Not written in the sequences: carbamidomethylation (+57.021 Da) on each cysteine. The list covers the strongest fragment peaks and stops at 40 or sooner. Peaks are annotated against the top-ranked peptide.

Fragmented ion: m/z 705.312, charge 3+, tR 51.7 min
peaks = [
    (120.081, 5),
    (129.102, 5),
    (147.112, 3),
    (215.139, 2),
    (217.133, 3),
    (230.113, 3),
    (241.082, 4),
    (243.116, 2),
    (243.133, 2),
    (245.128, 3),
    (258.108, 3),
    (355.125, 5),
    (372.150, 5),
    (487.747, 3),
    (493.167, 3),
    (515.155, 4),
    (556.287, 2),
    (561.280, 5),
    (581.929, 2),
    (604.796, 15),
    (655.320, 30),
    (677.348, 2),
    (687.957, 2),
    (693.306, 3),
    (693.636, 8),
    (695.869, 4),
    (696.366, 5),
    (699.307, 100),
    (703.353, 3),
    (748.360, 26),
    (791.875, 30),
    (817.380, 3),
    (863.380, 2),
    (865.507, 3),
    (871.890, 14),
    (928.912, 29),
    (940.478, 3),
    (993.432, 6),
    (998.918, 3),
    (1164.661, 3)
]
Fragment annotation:
- 120.081: imm F
- 230.113: a2
- 241.082: b2-NH3
- 258.108: b2
- 355.125: b3-NH3
- 372.150: b3
- 487.747: y7++
- 515.155: b4-NH3
- 556.287: y4
- 561.280: y8++
- 604.796: y9++
- 655.320: y10++
- 699.307: parent-H2O+++
- 703.353: y5
- 748.360: y11++
- 791.875: y12++
- 863.380: y13-NH3++
- 871.890: y13++
- 928.912: y14++
- 993.432: y15++
Top hit: QENCSWTSFRDFFFSR (confidence 99%)
Mods: only the fixed ones; Chemical formula: C95H128N26O28S; Monoisotopic mass: 2112.9112 Da; Cleavages seen: 11 of 15; Stretches of unproven order: R10-D11, F13-R16

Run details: The sample: run type: standard. The technique used to fragment the peptides was HCD. These are synthetic peptides, not a digest.